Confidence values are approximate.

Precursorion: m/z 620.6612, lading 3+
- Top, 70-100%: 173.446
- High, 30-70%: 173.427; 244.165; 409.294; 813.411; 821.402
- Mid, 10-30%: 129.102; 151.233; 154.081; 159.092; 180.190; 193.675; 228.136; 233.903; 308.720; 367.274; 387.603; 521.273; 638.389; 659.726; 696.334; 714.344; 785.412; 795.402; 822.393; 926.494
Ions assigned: 129.10 -> y1-H2O; 159.09 -> immonium W; 244.17 -> y2; 521.27 -> y4; 696.33 -> b7-H2O; 714.34 -> b7; 785.41 -> a8; 795.40 -> b8-H2O; 813.41 -> b8; 821.40 -> y6; 926.49 -> b9
Best match: KPNADTSVLLNWYNPK
Estimated probability: 90%
Modified residues: none
Formula: C85H130N22O25
Theoretical neutral mass: 1858.9577 Da
Precursor mass error: +2.2 ppm
Intensity explained: 41%
Termini: one end was not made by the enzyme
Residues whose order the peaks leave open: K1-S7, N11-W12, Y13-N14, P15-K16

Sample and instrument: The sample under study is from Mus musculus. Testis lysate IP with SLX/SLXL1 antibody on protein A Dynabeads, on-bead trypsin digestion, C18 desalting, nano LC (C18 50 cm, 180 min gradient), Orbitrap Fusion, data-dependent CID. Sample details: material: testis lysate; treatment: SLX/SLXL1 antibody immunoprecipitation. Digestion: trypsin. Acquired with HCD fragmentation.